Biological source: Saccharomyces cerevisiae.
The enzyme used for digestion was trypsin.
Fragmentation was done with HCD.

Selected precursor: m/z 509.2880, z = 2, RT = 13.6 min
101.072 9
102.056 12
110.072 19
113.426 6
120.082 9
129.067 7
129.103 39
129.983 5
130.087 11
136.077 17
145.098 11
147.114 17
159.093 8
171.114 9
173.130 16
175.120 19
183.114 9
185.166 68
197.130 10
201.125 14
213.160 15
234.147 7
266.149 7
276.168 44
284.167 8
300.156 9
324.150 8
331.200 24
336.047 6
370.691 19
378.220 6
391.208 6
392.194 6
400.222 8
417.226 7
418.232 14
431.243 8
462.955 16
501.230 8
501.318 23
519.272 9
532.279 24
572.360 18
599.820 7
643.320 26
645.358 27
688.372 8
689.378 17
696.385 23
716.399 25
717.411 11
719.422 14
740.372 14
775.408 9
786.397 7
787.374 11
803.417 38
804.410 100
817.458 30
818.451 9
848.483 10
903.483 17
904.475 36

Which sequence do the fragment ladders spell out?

With m/z 509.2880 and charge 2+, the precursor has a neutral mass of 1016.561 Da.

y ladder as read from the C-terminus, with water plus a proton (19.018) as the base:
y1 147.114: +128.096 = K
y2 234.147: +87.033 = S
y3 331.200: +97.053 = P
y4 418.232: +87.032 = S
y5 532.279: +114.047 = N
y6 645.358: +113.079 = L/I
y7 716.399: +71.041 = A
y9 904.475: +188.076 = a gap, perhaps G + M, or S + T
From the final y ion to the full peptide (MH+): 113.09 = L/I

Sequence with mass gaps: L[gap 188.076]ALNSPSK. Any L could be I.

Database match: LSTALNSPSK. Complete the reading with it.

188.076 Da is ST, whose residues add up to 188.080.
The whole peptide comes to 1016.550 Da, against 1016.561 measured.

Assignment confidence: 0.90
Interpreted peaks: y(1)-H2O = 129.103, y(1)-NH3 = 130.087, y(1) = 147.114, a(2) = 173.130, b(2)-H2O = 183.114, b(2) = 201.125, y(2) = 234.147, b(3)-H2O = 284.167, y(3) = 331.200, y(4)-H2O = 400.222, y(4) = 418.232, y(5) = 532.279, y(6) = 645.358, y(7) = 716.399, y(9) = 904.475